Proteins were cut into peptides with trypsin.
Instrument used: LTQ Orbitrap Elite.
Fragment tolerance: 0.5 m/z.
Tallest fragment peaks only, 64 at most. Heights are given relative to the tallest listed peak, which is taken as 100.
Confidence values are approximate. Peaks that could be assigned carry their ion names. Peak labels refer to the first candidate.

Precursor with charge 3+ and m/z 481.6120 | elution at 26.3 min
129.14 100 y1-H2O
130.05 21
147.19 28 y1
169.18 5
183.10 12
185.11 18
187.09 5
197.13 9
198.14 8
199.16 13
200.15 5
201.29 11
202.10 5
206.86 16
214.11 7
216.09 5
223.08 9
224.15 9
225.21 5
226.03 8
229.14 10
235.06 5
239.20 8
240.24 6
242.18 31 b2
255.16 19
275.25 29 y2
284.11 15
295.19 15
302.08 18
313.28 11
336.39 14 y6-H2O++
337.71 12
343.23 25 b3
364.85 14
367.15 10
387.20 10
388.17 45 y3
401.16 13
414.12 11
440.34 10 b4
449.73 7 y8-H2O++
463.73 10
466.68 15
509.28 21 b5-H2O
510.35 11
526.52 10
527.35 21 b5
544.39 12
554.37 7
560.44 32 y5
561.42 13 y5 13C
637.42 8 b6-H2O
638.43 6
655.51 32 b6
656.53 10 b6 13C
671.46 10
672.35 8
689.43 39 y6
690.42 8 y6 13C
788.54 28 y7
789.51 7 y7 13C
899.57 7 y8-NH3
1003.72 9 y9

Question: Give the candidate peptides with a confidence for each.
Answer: KLTPSQVEGDIKK (very high, 99%)

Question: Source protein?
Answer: Peptide hydrolase (FOXG_02417, A0A0J9UEX1), residues 22 to 34.

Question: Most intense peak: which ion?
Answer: The signal at m/z 129.14 corresponds to y1-H2O, namely the last residue (K), charge 1+ after loss of water.

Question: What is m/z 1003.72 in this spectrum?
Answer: m/z 1003.72 is identified as y9, representing the last 9 residues (SQVEGDIKK), charge 1+.

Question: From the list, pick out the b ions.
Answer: b2, b3, b4, b5 and b6.